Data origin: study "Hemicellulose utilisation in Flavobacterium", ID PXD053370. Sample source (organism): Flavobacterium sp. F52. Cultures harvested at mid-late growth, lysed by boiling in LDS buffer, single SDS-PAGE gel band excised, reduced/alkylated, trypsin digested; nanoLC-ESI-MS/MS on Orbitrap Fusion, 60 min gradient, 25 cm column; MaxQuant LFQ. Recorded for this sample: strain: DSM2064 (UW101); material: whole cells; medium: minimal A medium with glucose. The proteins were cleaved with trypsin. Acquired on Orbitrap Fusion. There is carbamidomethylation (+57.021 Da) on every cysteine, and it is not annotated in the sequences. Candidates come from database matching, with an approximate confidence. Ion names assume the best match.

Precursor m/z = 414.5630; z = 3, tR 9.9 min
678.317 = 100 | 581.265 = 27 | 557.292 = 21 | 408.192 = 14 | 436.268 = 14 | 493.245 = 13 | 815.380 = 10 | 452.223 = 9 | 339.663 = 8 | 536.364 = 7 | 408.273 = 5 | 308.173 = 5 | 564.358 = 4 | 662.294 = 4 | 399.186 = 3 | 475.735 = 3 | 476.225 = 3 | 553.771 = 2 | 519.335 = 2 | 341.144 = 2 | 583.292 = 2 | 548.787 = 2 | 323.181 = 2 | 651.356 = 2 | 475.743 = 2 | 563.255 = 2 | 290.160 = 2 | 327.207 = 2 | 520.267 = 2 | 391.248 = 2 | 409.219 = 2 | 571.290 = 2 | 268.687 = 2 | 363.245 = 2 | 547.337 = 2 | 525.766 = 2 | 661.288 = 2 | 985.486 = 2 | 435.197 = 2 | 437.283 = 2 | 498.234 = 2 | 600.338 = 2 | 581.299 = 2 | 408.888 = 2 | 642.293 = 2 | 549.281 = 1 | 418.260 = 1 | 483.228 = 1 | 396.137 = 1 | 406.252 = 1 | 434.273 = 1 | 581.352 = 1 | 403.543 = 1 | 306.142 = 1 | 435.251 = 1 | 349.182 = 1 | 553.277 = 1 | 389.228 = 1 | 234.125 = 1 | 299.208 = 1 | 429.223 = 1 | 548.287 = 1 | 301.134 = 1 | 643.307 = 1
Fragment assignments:
mz,ion
299.21,int KGI
308.17,int GIH
339.66,y5++
341.14,int PEN
399.19,y6-H2O++
408.19,y6++
408.89,prec-NH3+++
409.22,prec-NH3+++ iso1
435.20,y3-NH3
436.27,int KGIH
452.22,y3
493.25,y8++
525.77,b9-NH3++
536.36,a5
547.34,b5-NH3
548.29,y9-H2O++
557.29,y9++
563.26,y4-H2O
564.36,b5
581.27,y4
661.29,y5-NH3
678.32,y5
815.38,y6
985.49,y8
Candidate: KKGIHPENYR
Assignment confidence: 0.99
Close rivals: none in contention
Chemical formula: C55H88N18O15
Intensity explained: 77%
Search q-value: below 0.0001